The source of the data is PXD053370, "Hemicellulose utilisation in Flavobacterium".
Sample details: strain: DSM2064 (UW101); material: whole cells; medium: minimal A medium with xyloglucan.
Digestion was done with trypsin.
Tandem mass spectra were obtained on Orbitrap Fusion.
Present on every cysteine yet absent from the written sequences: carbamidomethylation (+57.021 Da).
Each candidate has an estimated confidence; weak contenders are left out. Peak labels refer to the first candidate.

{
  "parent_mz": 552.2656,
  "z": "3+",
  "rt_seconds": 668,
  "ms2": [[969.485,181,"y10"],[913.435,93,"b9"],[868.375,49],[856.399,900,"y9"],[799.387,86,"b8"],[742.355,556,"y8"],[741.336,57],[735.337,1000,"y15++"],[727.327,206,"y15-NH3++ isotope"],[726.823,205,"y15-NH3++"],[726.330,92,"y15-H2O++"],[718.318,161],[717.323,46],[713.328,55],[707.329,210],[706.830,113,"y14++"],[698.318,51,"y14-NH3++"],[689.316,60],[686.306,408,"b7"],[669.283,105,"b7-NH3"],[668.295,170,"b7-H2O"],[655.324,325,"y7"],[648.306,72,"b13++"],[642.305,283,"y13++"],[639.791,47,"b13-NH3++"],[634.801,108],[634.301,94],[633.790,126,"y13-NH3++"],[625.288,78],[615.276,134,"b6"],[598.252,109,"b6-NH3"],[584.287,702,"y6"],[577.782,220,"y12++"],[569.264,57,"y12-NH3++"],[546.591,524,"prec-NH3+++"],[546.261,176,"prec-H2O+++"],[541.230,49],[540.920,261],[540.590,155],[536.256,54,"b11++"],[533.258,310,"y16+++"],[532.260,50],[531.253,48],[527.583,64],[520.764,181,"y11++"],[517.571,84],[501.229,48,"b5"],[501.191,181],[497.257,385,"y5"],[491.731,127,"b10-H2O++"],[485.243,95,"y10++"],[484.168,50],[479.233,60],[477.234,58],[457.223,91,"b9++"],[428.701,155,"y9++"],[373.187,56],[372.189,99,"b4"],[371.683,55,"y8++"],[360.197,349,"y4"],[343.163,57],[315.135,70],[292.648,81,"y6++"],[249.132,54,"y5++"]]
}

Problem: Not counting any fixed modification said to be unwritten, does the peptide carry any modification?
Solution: The answer is no.

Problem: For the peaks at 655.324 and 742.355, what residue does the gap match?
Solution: Gap of 87.031 observed, consistent with residue mass 87.032 for serine (S).

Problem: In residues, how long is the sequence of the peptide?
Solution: 17 residues.

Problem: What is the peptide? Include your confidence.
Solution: GKGEENAINSASHGAGR, 0.99